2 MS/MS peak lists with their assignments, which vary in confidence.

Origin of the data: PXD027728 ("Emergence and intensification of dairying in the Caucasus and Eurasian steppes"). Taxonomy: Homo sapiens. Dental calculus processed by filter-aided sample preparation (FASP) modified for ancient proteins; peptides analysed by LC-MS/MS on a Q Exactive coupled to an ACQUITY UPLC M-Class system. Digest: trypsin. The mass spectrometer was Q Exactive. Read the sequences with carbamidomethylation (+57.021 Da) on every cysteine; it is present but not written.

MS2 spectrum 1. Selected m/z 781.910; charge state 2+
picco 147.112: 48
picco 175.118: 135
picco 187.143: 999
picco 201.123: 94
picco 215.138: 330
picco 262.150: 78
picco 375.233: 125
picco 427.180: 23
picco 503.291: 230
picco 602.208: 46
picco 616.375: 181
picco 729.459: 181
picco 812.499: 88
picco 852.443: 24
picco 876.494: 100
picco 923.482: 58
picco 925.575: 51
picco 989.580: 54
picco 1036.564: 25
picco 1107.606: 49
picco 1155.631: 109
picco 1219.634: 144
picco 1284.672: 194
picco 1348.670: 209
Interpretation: TIQ[Deamidated]N[Deamidated]DIM[Oxidation]LLQLSR
Confidence in the match: 98%
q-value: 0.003
Matched peaks:
y1 175.12
a2 187.14
internal-LS 201.12
b2 215.14
y2 262.15
y3 375.23
y4 503.29
y5 616.38
y6 729.46
y7-CH4SO 812.50
y7 876.49
y8-CH4SO 925.58
y8 989.58
y10-CH4SO 1155.63
y10 1219.63
y11-CH4SO 1284.67
y11 1348.67

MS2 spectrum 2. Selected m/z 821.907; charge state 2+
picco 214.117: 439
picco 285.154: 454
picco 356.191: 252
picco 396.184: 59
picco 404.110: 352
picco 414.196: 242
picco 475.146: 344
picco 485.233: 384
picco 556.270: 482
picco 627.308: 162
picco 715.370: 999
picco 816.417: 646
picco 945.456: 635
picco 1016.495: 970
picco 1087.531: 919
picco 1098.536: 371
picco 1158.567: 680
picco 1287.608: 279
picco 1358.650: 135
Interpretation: AAAAAAAAEQ[Deamidated]QSSNGPVK
Confidence in the match: 70%
Other contenders: AAAAAAAEAQ[Deamidated]QSSNGPVK, 10%; AAAAAAAAEQQSSN[Deamidated]GPVK, 5%; none of these, 15%
Matched peaks (first sequence):
b3 214.12
b4 285.15
b5 356.19
y8 816.42
y9 945.46
y13 1287.61
y14 1358.65